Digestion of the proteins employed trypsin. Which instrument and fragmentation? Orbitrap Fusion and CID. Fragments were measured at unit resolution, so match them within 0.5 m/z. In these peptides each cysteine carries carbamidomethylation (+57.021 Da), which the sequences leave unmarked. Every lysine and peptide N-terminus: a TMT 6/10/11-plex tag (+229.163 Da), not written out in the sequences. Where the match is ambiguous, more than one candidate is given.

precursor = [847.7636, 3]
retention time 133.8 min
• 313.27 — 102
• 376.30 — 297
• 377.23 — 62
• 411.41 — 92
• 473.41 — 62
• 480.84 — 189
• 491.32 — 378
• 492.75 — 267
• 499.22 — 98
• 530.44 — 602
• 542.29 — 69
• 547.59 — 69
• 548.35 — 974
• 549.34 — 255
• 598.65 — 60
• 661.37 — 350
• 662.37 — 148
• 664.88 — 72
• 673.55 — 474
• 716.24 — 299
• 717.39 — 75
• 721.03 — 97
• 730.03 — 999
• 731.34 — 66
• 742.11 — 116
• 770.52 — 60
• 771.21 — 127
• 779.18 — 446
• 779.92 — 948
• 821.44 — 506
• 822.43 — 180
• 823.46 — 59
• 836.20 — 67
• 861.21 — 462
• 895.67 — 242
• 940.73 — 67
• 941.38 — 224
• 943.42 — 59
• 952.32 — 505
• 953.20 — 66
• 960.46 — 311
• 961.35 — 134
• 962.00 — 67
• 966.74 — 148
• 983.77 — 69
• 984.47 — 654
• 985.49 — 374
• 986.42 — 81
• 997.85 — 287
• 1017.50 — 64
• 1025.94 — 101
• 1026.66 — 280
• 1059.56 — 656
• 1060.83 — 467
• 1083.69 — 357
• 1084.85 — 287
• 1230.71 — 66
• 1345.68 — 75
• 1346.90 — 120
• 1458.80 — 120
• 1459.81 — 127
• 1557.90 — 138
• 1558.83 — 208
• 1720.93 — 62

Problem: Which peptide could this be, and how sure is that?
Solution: EADGNMLVGNDIVYCLGDK
Chance of being right: 0.99
Next best: none in contention

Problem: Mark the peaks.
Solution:
  376.30 y1
  377.23 y1 13C
  411.41 y5^2+
  473.41 y2-H2O
  480.84 b7^2+
  491.32 y2
  492.75 y6^2+
  530.44 b8^2+
  542.29 y7^2+
  548.35 y3
  549.34 y3 13C
  661.37 y4
  662.37 y4 13C
  673.55 b11^2+
  716.24 b5
  717.39 b5 13C
  721.03 b12-H2O^2+
  730.03 b12^2+
  742.11 y11^2+
  770.52 b13-H2O^2+
  779.18 b13^2+
  821.44 y5
  822.43 y5 13C
  861.21 b14^2+
  941.38 b15^2+
  943.42 b7-NH3
  960.46 b7
  961.35 b7 13C
  984.47 y6
  985.49 y6 13C
  997.85 b16^2+
  1025.94 b17^2+
  1059.56 b8
  1083.69 b18^2+ or y7
  1230.71 b10
  1345.68 b11
  1458.80 b12
  1459.81 b12 13C
  1557.90 b13
  1720.93 b14